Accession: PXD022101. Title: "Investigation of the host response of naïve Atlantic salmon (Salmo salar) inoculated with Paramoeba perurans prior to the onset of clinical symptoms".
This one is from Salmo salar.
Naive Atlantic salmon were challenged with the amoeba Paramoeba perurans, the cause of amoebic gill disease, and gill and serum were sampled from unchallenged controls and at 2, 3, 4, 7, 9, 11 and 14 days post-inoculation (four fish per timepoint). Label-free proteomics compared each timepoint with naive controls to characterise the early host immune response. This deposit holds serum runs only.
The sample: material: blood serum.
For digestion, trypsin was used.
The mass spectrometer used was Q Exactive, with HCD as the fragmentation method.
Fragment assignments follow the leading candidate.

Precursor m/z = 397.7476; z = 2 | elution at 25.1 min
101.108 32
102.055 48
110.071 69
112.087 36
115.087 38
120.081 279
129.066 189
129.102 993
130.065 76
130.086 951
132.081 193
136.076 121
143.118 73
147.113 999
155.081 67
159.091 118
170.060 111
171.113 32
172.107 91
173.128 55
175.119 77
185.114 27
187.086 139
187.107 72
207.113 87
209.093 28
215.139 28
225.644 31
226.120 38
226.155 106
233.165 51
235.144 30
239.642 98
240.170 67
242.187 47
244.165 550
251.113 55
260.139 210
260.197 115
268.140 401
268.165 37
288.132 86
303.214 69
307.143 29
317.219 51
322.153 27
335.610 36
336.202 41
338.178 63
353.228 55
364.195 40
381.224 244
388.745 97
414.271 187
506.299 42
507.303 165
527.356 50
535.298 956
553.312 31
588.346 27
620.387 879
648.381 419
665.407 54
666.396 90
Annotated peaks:
147.113,y1
244.165,y2
414.271,y4
527.356,y5
268.140,b2
381.224,b3
648.381,b6
129.102,y1-H2O
130.086,y1-NH3
226.155,y2-H2O
251.113,b2-NH3
364.195,b3-NH3
353.228,a3
620.387,a6
388.745,precursor-H2O²⁺
268.165,int(IGP)
101.108,imm(K)
112.087,imm(R-NH3)
Best hit: [Gln->pyro-Glu]-QRLIGPK
Confidence in the match: 0.80